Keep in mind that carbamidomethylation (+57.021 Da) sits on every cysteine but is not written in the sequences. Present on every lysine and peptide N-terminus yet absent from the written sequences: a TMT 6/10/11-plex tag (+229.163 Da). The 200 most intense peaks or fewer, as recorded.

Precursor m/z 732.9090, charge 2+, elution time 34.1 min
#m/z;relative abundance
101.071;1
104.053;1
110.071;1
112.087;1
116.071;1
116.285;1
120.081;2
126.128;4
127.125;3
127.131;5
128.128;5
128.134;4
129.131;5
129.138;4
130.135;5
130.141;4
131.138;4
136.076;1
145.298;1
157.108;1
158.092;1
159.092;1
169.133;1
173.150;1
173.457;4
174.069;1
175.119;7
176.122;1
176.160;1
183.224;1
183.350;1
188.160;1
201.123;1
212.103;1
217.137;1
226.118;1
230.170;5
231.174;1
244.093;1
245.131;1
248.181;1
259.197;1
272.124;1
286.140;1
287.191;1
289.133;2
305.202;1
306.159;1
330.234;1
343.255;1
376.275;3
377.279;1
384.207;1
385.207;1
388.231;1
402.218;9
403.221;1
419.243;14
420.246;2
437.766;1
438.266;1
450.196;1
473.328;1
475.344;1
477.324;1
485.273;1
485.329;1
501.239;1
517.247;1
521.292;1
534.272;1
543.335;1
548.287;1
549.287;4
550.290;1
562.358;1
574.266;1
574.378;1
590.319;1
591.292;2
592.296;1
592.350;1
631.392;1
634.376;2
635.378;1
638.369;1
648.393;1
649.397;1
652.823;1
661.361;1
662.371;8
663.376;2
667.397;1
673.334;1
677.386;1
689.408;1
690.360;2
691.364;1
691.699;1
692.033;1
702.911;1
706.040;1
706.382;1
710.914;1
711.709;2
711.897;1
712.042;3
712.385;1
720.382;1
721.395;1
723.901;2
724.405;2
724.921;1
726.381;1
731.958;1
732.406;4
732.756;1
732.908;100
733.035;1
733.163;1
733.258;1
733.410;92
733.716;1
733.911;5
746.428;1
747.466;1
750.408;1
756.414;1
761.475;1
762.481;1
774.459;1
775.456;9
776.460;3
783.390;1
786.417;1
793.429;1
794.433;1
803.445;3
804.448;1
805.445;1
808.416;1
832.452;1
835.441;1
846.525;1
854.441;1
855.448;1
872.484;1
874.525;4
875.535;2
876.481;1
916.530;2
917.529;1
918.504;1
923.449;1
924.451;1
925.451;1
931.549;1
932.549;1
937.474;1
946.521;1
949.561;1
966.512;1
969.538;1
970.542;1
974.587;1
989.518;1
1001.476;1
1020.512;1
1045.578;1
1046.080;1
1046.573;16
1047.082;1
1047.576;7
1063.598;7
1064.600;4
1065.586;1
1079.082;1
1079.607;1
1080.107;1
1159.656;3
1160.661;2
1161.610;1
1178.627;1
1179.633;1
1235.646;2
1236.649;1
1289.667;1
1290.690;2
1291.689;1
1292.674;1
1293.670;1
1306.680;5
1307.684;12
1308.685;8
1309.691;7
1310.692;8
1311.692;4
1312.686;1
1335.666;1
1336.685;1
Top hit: GDFILVGDLMR
Est. probability: 99%
Alternative assignments: nothing close
Formula: C63[13C]4H110N15[15N]O18S
Share of listed intensity explained: 59%
Backbone bonds with an ion: 10 of 10
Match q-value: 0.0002
Species: Homo sapiens
Peak annotations: 104.053: imm. M; 112.087: imm. R-NH3; 120.081: imm. F; 126.128: reporter; 127.125: reporter; 127.131: reporter; 128.128: reporter; 128.134: reporter; 129.131: reporter; 129.138: reporter; 130.135: reporter; 130.141: reporter; 131.138: reporter; 157.108: y1-H2O; 158.092: y1-NH3; 175.119: y1; 176.122: y1 iso1; 217.137: internal-LM-CO; 230.170: cleaved tag; 231.174: cleaved tag iso1; 245.131: internal-LM; 259.197: a1; 272.124: internal-VGD; 286.140: internal-GDL; 287.191: b1; 289.133: y2-NH3; 306.159: y2; 384.207: b2-H2O; 385.207: internal-LVGD; 402.218: b2; 403.221: b2 iso1; 419.243: y3; 420.246: y3 iso1; 517.247: y4-NH3; 521.292: a3; 534.272: y4; 549.287: b3; 550.290: b3 iso1; 574.266: y5-NH3; 591.292: y5; 592.296: y5 iso1; 634.376: a4; 635.378: a4 iso1; 662.371: b4; 663.376: b4 iso1; 673.334: y6-NH3; 690.360: y6; 691.364: y6 iso1; 723.901: parent-H2O 2+; 724.405: parent-H2O 2+ iso1; 732.908: parent 2+; 775.456: b5; 776.460: b5 iso1; 786.417: y7-NH3; 803.445: y7; 804.448: y7 iso1; 805.445: y7 iso2; 846.525: a6; 874.525: b6; 875.535: b6 iso1; 916.530: y8; 917.529: y8 iso1; 931.549: b7; 932.549: b7 iso1; 1045.578: y9-H2O; 1046.573: b8; 1047.576: b8 iso1; 1063.598: y9; 1064.600: y9 iso1; 1159.656: b9; 1160.661: b9 iso1; 1178.627: y10; 1179.633: y10 iso1; 1290.690: b10; 1291.689: b10 iso1

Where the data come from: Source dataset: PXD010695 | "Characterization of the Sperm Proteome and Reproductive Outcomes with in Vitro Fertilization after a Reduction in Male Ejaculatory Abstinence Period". Derived from Homo sapiens. The sample: material: sperm from semen; clinical group: normal. Proteins were proteolysed with trypsin. These are HCD spectra acquired on Orbitrap Fusion.